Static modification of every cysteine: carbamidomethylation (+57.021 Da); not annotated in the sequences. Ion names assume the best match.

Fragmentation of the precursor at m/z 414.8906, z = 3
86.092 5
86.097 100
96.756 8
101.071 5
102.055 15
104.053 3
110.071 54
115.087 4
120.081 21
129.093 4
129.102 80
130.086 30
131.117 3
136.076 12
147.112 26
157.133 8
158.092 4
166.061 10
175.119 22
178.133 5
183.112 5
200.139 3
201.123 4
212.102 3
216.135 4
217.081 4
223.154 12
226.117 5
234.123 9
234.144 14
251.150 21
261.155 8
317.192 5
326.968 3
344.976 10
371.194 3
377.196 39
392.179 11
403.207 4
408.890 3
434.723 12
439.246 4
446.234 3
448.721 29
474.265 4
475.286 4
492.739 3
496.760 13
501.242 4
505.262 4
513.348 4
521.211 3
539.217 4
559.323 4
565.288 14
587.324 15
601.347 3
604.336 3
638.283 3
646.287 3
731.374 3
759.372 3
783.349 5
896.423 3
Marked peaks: 147.11 -> y1 | 234.14 -> y2 | 439.25 -> y7++ | 496.76 -> y8++ | 565.29 -> y9++ | 377.20 -> y9+++ | 251.15 -> b2 | 448.72 -> b7++ | 505.26 -> b8++ | 129.10 -> y1-H2O | 130.09 -> y1-NH3 | 216.14 -> y2-H2O | 223.15 -> a2 | 408.89 -> parent-H2O+++ | 183.11 -> internal LS-H2O | 201.12 -> internal LS | 212.10 -> internal PN | 86.10 -> imm L/I | 110.07 -> imm H | 136.08 -> imm Y
First choice: LHDRYPNLSK
Probability correct: 99%
Mods: none; Theoretical neutral mass: 1241.6517 Da; Error: -1.4 ppm; Intensity explained: 64%; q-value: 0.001; Protein: N-acetyl-D-glucosamine kinase (TRIADDRAFT_58741, B3S3J0); Position in protein: 92-101

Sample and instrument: The sample was obtained from Trichoplax sp. H2. Sample details: material: whole animals. Enzymatic digestion was performed using trypsin. Peptides were fragmented with HCD and the spectra were recorded on Q Exactive.